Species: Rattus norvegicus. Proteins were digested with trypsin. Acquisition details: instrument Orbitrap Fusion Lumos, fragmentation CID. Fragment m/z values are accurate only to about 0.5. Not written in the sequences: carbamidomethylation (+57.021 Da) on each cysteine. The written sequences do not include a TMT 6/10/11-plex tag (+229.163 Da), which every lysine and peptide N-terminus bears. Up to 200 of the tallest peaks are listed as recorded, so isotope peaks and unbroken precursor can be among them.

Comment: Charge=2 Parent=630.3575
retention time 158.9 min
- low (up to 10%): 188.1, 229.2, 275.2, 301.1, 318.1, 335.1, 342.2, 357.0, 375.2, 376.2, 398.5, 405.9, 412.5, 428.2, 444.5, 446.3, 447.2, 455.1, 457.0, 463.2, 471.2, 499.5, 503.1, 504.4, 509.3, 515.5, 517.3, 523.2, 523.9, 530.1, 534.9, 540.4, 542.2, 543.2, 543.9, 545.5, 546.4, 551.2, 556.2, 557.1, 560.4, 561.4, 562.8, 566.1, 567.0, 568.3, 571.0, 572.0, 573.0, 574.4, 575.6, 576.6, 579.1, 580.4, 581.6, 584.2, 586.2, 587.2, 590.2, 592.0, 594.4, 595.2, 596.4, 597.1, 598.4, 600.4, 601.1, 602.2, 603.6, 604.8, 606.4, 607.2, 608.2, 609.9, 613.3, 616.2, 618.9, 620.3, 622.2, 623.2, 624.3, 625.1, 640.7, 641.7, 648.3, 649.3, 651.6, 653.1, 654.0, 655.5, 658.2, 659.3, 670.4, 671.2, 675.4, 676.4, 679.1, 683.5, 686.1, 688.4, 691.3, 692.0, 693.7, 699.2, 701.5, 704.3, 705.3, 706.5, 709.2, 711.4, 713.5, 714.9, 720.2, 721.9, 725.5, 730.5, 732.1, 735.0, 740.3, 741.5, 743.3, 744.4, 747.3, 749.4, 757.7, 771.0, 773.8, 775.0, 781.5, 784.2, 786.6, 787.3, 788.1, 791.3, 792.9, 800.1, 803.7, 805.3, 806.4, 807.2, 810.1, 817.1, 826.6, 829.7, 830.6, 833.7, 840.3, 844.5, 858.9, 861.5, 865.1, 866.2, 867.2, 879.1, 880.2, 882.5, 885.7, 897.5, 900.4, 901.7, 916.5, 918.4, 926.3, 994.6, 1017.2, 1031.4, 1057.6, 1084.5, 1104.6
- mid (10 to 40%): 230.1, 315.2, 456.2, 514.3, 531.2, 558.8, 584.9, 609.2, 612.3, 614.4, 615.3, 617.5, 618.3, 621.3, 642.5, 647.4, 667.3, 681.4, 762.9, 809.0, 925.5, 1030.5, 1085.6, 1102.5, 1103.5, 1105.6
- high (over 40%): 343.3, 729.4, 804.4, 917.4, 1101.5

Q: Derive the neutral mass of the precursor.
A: Using (m/z − 1.00728) × 2, the mass is 1258.700 Da.

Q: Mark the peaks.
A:
335.1	y2 +CR
531.2	y4 +PV
618.3	y5 +S
804.4	y6 +W
917.4	y7 +I
343.3	b1 +I
456.2	b2 +I
642.5	b3 +W
729.4	b4 +S
826.6	b5 +P
925.5	b6 +V
1085.6	b7 +C
318.1	y2-NH3
514.3	y4-NH3
711.4	b4-H2O
315.2	a1
614.4	a3
621.3	parent-H2O++
515.5	y4-NH3 iso1
730.5	b4 iso1
805.3	y6 iso1
918.4	y7 iso1
926.3	b6 iso1

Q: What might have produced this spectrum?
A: IIWSPVCR [0.99]